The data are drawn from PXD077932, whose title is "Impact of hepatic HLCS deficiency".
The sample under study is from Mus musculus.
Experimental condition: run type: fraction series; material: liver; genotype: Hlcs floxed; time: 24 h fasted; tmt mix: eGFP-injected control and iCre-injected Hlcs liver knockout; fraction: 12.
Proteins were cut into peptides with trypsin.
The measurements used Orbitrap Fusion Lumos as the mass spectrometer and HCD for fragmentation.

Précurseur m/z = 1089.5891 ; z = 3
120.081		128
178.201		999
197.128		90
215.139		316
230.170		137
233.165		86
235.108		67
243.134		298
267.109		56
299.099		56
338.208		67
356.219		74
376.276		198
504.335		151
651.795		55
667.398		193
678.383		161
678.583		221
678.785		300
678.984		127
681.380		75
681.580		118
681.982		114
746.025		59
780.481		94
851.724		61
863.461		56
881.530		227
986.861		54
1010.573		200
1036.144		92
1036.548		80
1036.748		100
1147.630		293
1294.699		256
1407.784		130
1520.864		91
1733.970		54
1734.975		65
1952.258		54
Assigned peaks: 376.276 y1 +K[+229.1629]; 504.335 y2 +Q; 667.398 y3 +Y; 780.481 y4 +L; 881.530 y5 +T; 1010.573 y6 +E; 1147.630 y7 +H; 1294.699 y8 +F; 1407.784 y9 +L; 1520.864 y10 +I; 1733.970 y13 +GGV; 243.134 b2 +EL; 356.219 b3 +L; 338.208 b3-H2O; 215.139 a2; 235.108 FS internal; 267.109 HE internal; 120.081 Imm-F; 230.170 whole tag; 1734.975 y13 13C
Proposed peptide: ELLFSVDNSISQSIGGVILFHETLYQK[+229.1629]
How sure: near certain
Modified residues: a TMT 6/10/11-plex tag on K27 | Monoisotopic mass: 3265.7437 Da | Error: +0.5 ppm | Matched intensity: 51% | Species: Mus musculus | Order taken from the database: E1-L2, F4-I14, G15-V17